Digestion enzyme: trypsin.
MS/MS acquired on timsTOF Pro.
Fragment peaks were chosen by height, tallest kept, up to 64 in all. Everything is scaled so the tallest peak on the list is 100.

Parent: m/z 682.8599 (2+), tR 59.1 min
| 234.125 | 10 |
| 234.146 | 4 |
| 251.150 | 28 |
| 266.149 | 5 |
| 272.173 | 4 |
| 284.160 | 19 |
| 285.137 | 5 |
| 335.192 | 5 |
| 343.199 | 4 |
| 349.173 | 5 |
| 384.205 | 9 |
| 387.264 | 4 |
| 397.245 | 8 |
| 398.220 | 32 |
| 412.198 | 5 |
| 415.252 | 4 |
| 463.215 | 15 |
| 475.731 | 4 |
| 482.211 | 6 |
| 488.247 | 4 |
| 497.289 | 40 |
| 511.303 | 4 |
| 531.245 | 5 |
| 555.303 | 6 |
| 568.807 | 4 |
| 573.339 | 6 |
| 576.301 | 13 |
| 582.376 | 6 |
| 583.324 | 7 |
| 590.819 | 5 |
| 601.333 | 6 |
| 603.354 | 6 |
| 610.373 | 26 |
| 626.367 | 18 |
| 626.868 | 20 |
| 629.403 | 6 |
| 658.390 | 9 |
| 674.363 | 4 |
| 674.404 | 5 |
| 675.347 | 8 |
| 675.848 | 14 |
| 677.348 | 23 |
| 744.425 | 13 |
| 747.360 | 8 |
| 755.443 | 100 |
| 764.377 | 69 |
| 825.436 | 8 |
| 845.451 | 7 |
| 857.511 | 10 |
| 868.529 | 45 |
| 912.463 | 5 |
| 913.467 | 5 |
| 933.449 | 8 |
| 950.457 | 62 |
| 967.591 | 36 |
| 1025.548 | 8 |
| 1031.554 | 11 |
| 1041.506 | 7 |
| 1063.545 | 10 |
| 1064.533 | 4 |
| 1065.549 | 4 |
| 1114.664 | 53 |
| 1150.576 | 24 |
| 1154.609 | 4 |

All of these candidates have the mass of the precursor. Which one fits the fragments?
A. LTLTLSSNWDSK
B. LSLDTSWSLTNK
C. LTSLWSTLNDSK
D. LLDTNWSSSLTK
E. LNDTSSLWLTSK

C (LTSLWSTLNDSK). Matched b and y ions stand at 3 for A, 0 for B, 12 for C, 0 for D and 3 for E.

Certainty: 99%
Peak assignments: 234.146: y2, 284.160: b3-H2O, 349.173: y3, 387.264: a4, 397.245: b4-H2O, 415.252: b4, 463.215: y4, 475.731: y8++, 488.247: internal-TSLW, 573.339: a5, 576.301: y5, 583.324: b5-H2O, 601.333: b5, 677.348: y6, 747.360: y7-NH3, 764.377: y7, 950.457: y8, 1063.545: y9, 1150.576: y10
Further peaks fit a co-eluting peptide: IHFVIPTTIAPR, 2+, precursor 682.91. Ions: 251.150: b2, 272.173: y2, 398.220: b3, 497.289: b4, 610.373: b5, 658.390: y6, 755.443: y7, 868.529: y8, 967.591: y9, 1114.664: y10